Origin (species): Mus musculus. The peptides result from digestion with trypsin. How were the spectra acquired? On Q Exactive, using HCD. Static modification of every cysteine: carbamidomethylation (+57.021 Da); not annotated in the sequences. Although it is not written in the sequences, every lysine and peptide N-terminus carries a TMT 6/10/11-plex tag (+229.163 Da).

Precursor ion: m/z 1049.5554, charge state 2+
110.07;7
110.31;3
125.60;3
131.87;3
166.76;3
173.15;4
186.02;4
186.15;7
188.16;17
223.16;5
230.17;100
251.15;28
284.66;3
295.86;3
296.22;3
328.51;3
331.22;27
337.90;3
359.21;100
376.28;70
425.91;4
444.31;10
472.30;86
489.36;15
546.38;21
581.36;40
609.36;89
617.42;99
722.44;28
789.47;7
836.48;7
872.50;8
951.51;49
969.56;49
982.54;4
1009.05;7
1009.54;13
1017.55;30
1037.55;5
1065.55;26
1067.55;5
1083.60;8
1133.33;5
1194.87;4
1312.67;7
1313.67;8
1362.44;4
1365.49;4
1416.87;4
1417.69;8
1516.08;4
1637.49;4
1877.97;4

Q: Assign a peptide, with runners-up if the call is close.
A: ELHLNDNPM[+15.9949]GDAGLK (99%)

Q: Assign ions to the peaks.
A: 230.17: tag ion, 359.21: b(1), 617.42: y(4), 609.36: b(3), 472.30: b(2), 376.28: y(1), 951.51: b(6), 969.56: y(8)-CH4SO, 581.36: a(3), 1017.55: parent-CH4SO++, 251.15: internal LH, 722.44: b(4), 331.22: a(1), 1065.55: b(7), 546.38: y(3), 489.36: y(2), 444.31: a(2), 1417.69: b(11)-CH4SO, 1083.60: y(9)-CH4SO, 1313.67: y(11)-CH4SO 13C, 872.50: y(7)-CH4SO, 110.07: Imm-H, 789.47: y(6), 1312.67: y(11)-CH4SO, 836.48: b(5), 1037.55: a(7), 223.16: internal LH-CO

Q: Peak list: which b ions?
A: b1, b2, b3, b4, b5, b6 and b7.

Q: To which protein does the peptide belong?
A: Ribonuclease inhibitor (Rnh1, Q91VI7), residues 112 to 126.